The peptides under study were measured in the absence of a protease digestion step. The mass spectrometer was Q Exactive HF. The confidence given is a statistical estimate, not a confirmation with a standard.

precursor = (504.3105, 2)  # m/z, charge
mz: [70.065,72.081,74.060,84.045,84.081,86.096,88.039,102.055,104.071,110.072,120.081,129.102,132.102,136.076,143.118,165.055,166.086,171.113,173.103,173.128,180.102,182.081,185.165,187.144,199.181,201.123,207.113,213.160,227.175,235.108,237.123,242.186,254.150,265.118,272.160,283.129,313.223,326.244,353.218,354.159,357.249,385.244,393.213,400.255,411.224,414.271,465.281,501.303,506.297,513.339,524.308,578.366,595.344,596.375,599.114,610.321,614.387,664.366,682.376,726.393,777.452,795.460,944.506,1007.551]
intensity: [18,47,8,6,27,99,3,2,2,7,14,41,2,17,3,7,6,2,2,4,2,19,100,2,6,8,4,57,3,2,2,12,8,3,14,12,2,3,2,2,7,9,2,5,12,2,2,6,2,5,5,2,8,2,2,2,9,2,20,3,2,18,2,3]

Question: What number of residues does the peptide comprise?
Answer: Length: 9 residues.

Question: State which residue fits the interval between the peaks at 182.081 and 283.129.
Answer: Taking the difference yields 101.048, in agreement with threonine (T), residue mass 101.048.

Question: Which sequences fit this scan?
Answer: VIISALKTY - 99%

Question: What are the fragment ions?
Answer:
  182.081 y1
  283.129 y2
  411.224 y3
  524.308 y4
  595.344 y5
  682.376 y6
  795.460 y7
  213.160 b2
  326.244 b3
  265.118 y2-H2O
  393.213 y3-H2O
  506.297 y4-H2O
  664.366 y6-H2O
  777.452 y7-H2O
  185.165 a2
  173.128 int. IS-CO
  199.181 int. II-CO
  201.123 int. IS
  227.175 int. II
  242.186 int. LK
  254.150 int. ISA-H2O
  272.160 int. ISA
  313.223 int. ALK
  385.244 int. IISA
  400.255 int. SALK
  414.271 int. ALKT
  72.081 imm(V)
  74.060 imm(T)
  84.081 imm(K-NH3)
  86.096 imm(L/I)
  136.076 imm(Y)

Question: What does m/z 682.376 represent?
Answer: The identity of the m/z 682.376 peak is y6: the last 6 residues (SALKTY), charge 1+.

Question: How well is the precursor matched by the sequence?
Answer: The deviation from the calculated m/z of 504.3104 is +0.2 ppm.

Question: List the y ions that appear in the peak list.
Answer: y1, y2, y3, y4, y5, y6 and y7.